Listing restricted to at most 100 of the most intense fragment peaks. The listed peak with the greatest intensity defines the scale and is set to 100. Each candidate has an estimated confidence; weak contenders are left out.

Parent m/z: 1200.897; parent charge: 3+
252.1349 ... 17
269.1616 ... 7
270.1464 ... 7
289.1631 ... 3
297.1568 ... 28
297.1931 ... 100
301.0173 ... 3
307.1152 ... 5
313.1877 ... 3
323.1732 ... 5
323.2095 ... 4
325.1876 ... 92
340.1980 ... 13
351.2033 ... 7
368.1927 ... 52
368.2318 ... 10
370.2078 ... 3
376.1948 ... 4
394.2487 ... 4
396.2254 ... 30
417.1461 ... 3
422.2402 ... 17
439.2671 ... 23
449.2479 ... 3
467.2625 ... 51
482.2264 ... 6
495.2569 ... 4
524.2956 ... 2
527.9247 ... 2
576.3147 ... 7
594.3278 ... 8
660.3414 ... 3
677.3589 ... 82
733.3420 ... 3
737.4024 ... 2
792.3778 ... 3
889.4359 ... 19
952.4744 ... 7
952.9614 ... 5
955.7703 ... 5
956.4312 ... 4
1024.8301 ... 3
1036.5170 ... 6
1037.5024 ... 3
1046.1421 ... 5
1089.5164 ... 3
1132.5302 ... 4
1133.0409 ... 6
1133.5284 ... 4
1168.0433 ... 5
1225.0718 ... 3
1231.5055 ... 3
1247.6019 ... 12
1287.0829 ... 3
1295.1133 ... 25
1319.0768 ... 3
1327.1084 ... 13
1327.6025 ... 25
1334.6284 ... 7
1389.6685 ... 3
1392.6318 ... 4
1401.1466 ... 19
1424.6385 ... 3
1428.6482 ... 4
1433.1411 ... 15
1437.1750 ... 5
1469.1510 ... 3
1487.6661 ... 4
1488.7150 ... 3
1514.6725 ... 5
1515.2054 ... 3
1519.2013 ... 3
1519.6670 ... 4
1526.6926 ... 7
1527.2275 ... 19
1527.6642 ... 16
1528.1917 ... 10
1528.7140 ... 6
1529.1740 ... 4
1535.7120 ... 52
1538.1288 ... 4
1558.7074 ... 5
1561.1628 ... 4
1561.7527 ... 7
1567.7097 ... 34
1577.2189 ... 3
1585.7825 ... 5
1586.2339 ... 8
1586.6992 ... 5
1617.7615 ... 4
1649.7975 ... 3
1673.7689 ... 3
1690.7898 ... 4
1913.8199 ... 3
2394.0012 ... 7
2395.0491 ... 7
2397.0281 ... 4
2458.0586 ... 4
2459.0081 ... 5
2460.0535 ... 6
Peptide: AAPGAVPTAPDGM(+15.99)NASGSEGREAGVSPNFPDTSLSNR
Estimated confidence: confident
Modified residues: oxidation on M13
Formula: C148H234N46O57S
Calculated mass: 3599.6547 Da
Share of listed intensity explained: 61%
Cleavages seen: 22 of 36
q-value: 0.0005
Measured neutral mass: 3599.669 Da
Order not shown by the fragments: A1-G4, T8-A9, P10-D11, G12-M13, G17-E19, G20-R21, A23-V25, P27-N28, S33-L34, N36-R37
Matched peaks: internal-PTA-18 252.1349 | a4 269.1616 | internal-PTA 270.1464 | y2 289.1631 | b4 297.1568 | internal-PGAV 325.1876 | a5 340.1980 | b5 368.1927 | y3 376.1948 | internal-PDGM(+15.99) 417.1461 | internal-PGAVP 422.2402 | a6 439.2671 | b6-18 449.2479 | b6 467.2625 | internal-PTAPD 482.2264 | y5 576.3147 | y6-17 660.3414 | y6 677.3589 | y7 792.3778 | y8 889.4359 | y18^2 952.4744 | y9 1036.5170 | y22^2 1132.5302 | y22^2 13C 1133.0409 | y10-17 1133.5284 | y23^2 1168.0433 | y24^2 1225.0718 | y11 1247.6019 | y26^2 1327.1084 | y26^2 13C 1327.6025 | y12 1334.6284 | y28-64^2 1401.1466 | b16 1424.6385 | y28^2 1433.1411 | y30^2 1519.2013 | y31-64^2 1535.7120 | y31-18^2 1558.7074 | y15 1561.7527 | y31^2 1567.7097 | y16-17 1673.7689 | y16 1690.7898

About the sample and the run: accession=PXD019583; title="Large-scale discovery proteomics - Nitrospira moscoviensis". The sample derives from Nitrospira moscoviensis. Soluble proteins: bead/sonication lysis, TCA precipitation, urea, DTT/IAM, trypsin, high pH RP fractionation (8 fractions). Membranes: French press, ultracentrifugation, DDM solubilisation, LysC/trypsin/chymotrypsin digests, Oasis HLB. Nano-LC DDA on Q Exactive Plus, duplicate injections. Sample conditions: strain: M-1; genome: NZ_CP011801.1; material: cells; medium: NOB mineral salts medium with nitrite; setting: membrane bioreactor, steady state; extract: membrane protein fraction (DDM solubilised). Enzyme used for proteolysis: trypsin.